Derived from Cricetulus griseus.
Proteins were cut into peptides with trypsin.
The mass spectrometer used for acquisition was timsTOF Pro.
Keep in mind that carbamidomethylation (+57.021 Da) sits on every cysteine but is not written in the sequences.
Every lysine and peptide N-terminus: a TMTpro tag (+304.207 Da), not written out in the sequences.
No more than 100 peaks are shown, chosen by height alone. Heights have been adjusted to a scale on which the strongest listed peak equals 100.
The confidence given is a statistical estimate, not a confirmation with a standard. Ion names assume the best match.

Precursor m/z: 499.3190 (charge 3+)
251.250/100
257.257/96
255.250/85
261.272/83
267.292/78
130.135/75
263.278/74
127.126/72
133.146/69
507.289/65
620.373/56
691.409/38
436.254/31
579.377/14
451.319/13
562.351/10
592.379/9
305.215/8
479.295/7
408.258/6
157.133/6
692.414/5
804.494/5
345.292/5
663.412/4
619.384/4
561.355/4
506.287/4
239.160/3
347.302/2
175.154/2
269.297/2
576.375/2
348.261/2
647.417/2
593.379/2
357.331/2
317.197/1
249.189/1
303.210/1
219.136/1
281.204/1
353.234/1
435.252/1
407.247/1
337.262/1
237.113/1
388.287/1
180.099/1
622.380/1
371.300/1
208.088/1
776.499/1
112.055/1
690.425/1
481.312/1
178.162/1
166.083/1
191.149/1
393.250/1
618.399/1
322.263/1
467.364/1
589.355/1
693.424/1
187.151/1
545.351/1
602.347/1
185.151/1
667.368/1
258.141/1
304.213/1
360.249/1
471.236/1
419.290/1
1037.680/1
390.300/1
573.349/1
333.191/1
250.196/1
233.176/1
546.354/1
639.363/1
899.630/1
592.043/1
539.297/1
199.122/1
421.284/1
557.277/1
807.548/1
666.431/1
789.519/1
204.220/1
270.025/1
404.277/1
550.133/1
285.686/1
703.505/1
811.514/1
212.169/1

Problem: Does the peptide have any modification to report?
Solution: No, none to report.

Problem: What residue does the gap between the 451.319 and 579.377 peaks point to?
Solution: They sit 128.058 apart, and that matches glutamine (Q) (residue mass 128.059).

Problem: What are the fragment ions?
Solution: 451.319 y1 +K, 579.377 y2 +Q, 436.254 b1 +M, 507.289 b2 +A, 620.373 b3 +I, 691.409 b4 +A, 804.494 b5 +L, 562.351 y2-NH3, 408.258 a1, 479.295 a2, 592.379 a3, 663.412 a4, 776.499 a5, 305.215 tag ion, 127.126 tag reporter, 130.135 tag reporter, 133.146 tag reporter, 593.379 a3 iso1, 692.414 b4 iso1

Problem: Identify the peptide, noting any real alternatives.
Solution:
* MAIALLQK (99%)

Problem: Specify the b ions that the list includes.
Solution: b1, b2, b3, b4 and b5.

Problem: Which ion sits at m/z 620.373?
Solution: The ion b3 gives the peak at m/z 620.373; it corresponds to the first 3 residues (MAI), charge 1+.